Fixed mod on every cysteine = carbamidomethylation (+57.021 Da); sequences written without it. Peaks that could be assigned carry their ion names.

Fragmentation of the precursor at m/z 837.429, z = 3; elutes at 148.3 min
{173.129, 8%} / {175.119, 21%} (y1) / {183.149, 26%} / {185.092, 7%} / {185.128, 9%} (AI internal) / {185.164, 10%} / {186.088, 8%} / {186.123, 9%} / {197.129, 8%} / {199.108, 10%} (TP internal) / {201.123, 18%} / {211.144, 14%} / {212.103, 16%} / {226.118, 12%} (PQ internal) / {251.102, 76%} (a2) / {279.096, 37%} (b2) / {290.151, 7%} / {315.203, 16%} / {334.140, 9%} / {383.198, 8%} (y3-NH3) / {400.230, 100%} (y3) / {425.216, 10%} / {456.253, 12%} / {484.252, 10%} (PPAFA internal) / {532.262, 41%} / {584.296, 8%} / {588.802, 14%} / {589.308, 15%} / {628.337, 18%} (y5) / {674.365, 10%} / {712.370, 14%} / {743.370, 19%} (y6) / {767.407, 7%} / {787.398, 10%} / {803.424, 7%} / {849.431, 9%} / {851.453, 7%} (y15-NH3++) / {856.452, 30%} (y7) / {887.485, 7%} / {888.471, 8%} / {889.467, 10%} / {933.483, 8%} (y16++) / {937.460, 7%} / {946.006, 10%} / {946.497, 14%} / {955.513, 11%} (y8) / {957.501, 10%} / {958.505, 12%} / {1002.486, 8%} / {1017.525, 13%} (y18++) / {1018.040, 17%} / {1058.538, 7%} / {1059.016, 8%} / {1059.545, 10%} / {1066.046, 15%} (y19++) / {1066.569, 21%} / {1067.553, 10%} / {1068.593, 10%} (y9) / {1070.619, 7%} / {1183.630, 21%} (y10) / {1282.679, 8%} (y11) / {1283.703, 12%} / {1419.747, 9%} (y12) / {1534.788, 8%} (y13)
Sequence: DYTPPAFAIDHVDLVLDLDPQR
Est. probability: 90%
Runners-up: none
Mods: none
Elemental formula: C114H172N28O36
Cleavages seen: 15 of 21
Organism: Cupriavidus metallidurans

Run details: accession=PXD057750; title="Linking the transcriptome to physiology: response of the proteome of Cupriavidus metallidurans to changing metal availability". The sample originates from Cupriavidus metallidurans CH34. The sample: medium: Tris-buffered mineral salt medium with sodium gluconate. Proteins were proteolysed with trypsin. The measurements used Orbitrap Exploris 480 as the mass spectrometer and HCD for fragmentation.